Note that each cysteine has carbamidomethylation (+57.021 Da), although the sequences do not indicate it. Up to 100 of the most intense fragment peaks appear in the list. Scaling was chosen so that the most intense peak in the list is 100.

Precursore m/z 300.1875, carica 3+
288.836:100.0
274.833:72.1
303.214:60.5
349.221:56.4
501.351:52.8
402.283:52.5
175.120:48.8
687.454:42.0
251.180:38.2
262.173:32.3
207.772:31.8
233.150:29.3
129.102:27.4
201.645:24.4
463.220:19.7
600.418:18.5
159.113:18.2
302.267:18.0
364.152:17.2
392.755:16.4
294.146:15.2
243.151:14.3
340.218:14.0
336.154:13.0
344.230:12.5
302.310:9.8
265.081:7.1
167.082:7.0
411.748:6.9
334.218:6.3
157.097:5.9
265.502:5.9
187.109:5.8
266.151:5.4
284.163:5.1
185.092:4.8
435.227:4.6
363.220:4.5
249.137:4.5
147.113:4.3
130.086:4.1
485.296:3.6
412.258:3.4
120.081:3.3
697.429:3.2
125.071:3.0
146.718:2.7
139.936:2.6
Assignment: NPSVVVKR, very strong, 99%
Elemental formula: C39H71N13O11
Calculated mass: 897.5396 Da
Explained intensity: 43%
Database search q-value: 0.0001
Source protein: Collagen alpha-3(VI) chain (COL6A3, P12111)
Order not shown by the fragments: none
Ions assigned: y1 175.120, y3 2+ 201.645, y4 2+ 251.180, y7 3+ 262.173, int PSV-H2O 266.151, int PSV 284.163, y2 303.214, y6 2+ 344.230, y7 2+ 392.755, y3 402.283, y4 501.351, y5 600.418, y6 687.454

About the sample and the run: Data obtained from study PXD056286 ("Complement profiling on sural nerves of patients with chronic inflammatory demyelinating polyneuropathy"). The sample originates from Homo sapiens. Sample details: material: sural nerve. The peptides come from proteins digested with trypsin. Recorded with HCD fragmentation (instrument: Q Exactive HF).